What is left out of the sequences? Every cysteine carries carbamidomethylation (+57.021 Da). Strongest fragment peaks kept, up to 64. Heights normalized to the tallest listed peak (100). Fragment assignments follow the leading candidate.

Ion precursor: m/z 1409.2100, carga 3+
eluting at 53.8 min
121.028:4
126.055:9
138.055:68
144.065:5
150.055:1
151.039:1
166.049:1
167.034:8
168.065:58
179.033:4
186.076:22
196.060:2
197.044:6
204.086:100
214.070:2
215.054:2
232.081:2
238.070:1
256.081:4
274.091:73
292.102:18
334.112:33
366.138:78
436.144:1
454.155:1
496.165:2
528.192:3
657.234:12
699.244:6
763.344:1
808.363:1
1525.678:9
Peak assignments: nothing assigned
Candidates, best first: unassigned
Observed mass: 4224.608 Da

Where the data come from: Organism of origin: Equus caballus. Sample details: material: pregnant mare serum gonadotropin product; product: company D. Enzymatic digestion was performed using trypsin. The mass spectrometer was Q Exactive.